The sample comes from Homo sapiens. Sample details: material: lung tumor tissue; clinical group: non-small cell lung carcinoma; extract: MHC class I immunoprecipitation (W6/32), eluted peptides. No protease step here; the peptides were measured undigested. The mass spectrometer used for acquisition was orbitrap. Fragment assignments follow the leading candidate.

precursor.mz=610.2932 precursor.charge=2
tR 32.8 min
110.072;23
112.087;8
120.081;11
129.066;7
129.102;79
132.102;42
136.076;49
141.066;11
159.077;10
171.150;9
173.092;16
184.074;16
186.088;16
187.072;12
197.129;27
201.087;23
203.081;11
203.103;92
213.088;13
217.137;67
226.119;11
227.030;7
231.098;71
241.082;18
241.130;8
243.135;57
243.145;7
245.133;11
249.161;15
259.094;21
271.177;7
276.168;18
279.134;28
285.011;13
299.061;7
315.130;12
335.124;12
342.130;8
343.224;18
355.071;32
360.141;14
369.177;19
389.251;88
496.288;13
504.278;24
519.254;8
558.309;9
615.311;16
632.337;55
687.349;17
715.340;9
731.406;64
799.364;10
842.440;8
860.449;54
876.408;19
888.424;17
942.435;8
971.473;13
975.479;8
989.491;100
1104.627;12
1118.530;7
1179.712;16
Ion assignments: 132.10 [y1]; 389.25 [y3]; 504.28 [y4]; 632.34 [y5]; 731.41 [y6]; 860.45 [y7]; 989.49 [y8]; 1118.53 [y9]; 231.10 [b2]; 360.14 [b3]; 271.18 [y2-NH3]; 615.31 [y5-NH3]; 842.44 [y7-H2O]; 971.47 [y8-H2O]; 213.09 [b2-H2O]; 342.13 [b3-H2O]; 203.10 [a2]; 241.08 [int EE-H2O]; 259.09 [int EE]; 112.09 [Imm-R-NH3]
Leading candidate: TEEEVQDTRL
Confidence in the match: 99%
Calculated mass: 1218.5728 Da | Share of listed intensity explained: 47% | Cleavages seen: 8 of 9 | Protein: Cystic fibrosis transmembrane conductance regulator (CFTR, P13569) | Protein's organism: Homo sapiens | Order not shown by the fragments: T8-R9